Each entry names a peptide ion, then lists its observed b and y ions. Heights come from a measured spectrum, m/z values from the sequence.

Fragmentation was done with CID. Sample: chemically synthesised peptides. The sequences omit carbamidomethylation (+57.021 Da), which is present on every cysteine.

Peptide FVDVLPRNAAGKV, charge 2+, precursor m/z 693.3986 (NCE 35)
[246.181,2] = y2
[247.144,7] = b2
[303.203,4] = y3
[362.171,30] = b3
[374.240,2] = y4
[406.741,4] = y8 2+
[414.242,2] = b7 2+
[445.277,3] = y5
[461.239,17] = b4
[463.283,5] = y9 2+
[506.782,1] = b9 2+
[512.817,23] = y10 2+
[542.301,2] = b10 2+
[559.320,3] = y6
[570.812,30] = b11 2+
[574.324,16] = b5
[619.864,4] = y12 2+
[634.859,22] = b12 2+
[671.376,10] = b6
[715.421,4] = y7
[812.474,100] = y8
[827.477,4] = b7
[925.558,32] = y9
[941.520,4] = b8
[1012.557,8] = b9
[1024.626,9] = y10
[1083.595,23] = b10
[1139.653,14] = y11
[1140.616,26] = b11

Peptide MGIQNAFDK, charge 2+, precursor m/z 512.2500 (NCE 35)
[147.113,1] = y1
[189.069,17] = b2
[262.140,13] = y2
[302.153,28] = b3
[361.677,5] = y6 2+
[409.208,27] = y3
[418.219,39] = y7 2+
[430.212,14] = b4
[446.730,5] = y8 2+
[480.245,17] = y4
[544.255,5] = b5
[594.288,63] = y5
[615.292,6] = b6
[722.347,100] = y6
[762.360,5] = b7
[835.431,25] = y7
[877.387,15] = b8
[892.452,84] = y8

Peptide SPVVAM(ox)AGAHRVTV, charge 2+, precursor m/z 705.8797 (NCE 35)
[284.160,16] = b3
[370.214,1] = y7 2+
[383.229,11] = b4
[405.733,3] = y8 2+
[454.266,11] = b5
[469.232,1] = b10 2+
[474.303,36] = y4
[479.250,6] = y9 2+
[514.769,12] = y10 2+
[547.282,75] = b11 2+
[564.303,19] = y11 2+
[596.816,77] = b12 2+
[601.301,8] = b6
[611.362,29] = y5
[613.837,18] = y12 2+
[647.340,100] = b13 2+
[662.364,26] = y13 2+
[672.339,14] = b7
[682.399,20] = y6
[729.360,3] = b8
[739.421,38] = y7
[800.397,7] = b9
[810.458,23] = y8
[937.456,20] = b10
[957.493,19] = y9
[1028.531,36] = y10
[1093.557,3] = b11
[1127.599,12] = y11
[1192.625,2] = b12
[1226.667,4] = y12

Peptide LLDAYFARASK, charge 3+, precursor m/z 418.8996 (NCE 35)
[227.175,39] = b2
[340.198,2] = y6 2+
[342.202,5] = b3
[457.248,27] = y8 2+
[514.762,100] = y9 2+
[571.304,43] = y10 2+
[576.303,2] = b5

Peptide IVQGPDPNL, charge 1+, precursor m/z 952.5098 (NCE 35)
[341.218,4] = b3
[343.198,28] = y3
[398.240,22] = b4
[458.225,3] = y4
[555.277,20] = y5
[610.320,41] = b6
[612.299,100] = y6
[707.372,2] = b7
[740.357,97] = y7
[821.415,35] = b8
[839.426,5] = y8

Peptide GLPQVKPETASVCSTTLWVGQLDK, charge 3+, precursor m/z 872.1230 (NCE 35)
[262.140,3] = y2
[375.224,10] = y3
[423.229,1] = y7 2+
[425.245,1] = b8 2+
[495.293,8] = b5
[503.282,16] = y4
[511.287,1] = b10 2+
[530.295,2] = y9 2+
[554.803,2] = b11 2+
[560.304,58] = y5
[580.819,4] = y10 2+
[604.338,4] = b12 2+
[623.388,6] = b6
[624.335,3] = y11 2+
[659.372,65] = y6
[684.353,10] = b13 2+
[704.350,9] = y12 2+
[720.440,3] = b7
[727.869,4] = b14 2+
[753.885,3] = y13 2+
[778.393,8] = b15 2+
[797.401,8] = y14 2+
[828.917,12] = b16 2+
[832.919,4] = y15 2+
[845.452,100] = y7
[849.483,8] = b8
[883.443,1] = y16 2+
[885.459,13] = b17 2+
[947.964,4] = y17 2+
[950.531,6] = b9
[958.536,28] = y8
[978.498,26] = b18 2+
[996.491,8] = y18 2+
[1021.568,9] = b10
[1028.033,57] = b19 2+
[1056.543,29] = b20 2+
[1059.583,17] = y9
[1060.538,11] = y19 2+
[1108.600,6] = b11
[1110.073,3] = y20 2+
[1120.573,25] = b21 2+
[1160.631,11] = y10
[1174.102,1] = y21 2+
[1177.115,22] = b22 2+
[1207.668,9] = b12
[1222.628,2] = y22 2+
[1234.628,37] = b23 2+
[1247.663,11] = y11
[1367.699,2] = b13
[1407.694,9] = y12
[1454.731,1] = b14

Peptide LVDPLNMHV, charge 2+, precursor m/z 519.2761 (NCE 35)
[213.160,28] = b2
[328.187,27] = b3
[355.686,4] = y6 2+
[386.186,2] = y3
[413.200,26] = y7 2+
[460.737,5] = b8 2+
[462.734,1] = y8 2+
[500.229,4] = y4
[538.324,2] = b5
[613.313,2] = y5
[652.366,1] = b6
[710.365,50] = y6
[825.392,100] = y7
[924.461,3] = y8

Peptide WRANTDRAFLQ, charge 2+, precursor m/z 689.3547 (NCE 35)
[260.160,8] = y2
[343.188,12] = b2
[372.675,3] = b6 2+
[375.201,1] = y6 2+
[414.225,3] = b3
[450.725,18] = b7 2+
[478.266,3] = y4
[486.244,6] = b8 2+
[528.268,6] = b4
[559.778,32] = b9 2+
[596.315,7] = y10 2+
[616.320,81] = b10 2+
[629.315,3] = b5
[634.367,100] = y5
[744.342,92] = b6
[749.394,5] = y6
[850.442,6] = y7
[900.443,2] = b7
[964.485,8] = y8
[1035.522,45] = y9
[1231.633,16] = b10

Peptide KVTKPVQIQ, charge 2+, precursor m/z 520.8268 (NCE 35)
[228.171,14] = b2
[229.160,4] = b4 2+
[260.160,2] = y2
[327.221,2] = b6 2+
[329.218,15] = b3
[356.721,6] = y6 2+
[388.219,7] = y3
[391.250,4] = b7 2+
[407.245,10] = y7 2+
[447.792,10] = b8 2+
[456.779,10] = y8 2+
[457.313,5] = b4
[487.287,5] = y4
[554.366,1] = b5
[584.340,4] = y5
[653.434,11] = b6
[712.435,77] = y6
[781.493,2] = b7
[813.483,100] = y7
[894.577,20] = b8
[912.551,51] = y8

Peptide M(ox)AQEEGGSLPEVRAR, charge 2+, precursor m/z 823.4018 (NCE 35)
[347.138,9] = b3
[402.257,9] = y3
[501.326,100] = y4
[521.294,91] = y10 2+
[585.815,82] = y11 2+
[605.224,18] = b5
[650.336,9] = y12 2+
[714.365,27] = y13 2+
[727.421,45] = y6
[736.346,9] = b14 2+
[749.884,36] = y14 2+
[806.299,55] = b8
[840.505,18] = y7
[919.383,18] = b9
[1041.580,45] = y10
[1145.478,18] = b11
[1471.685,9] = b14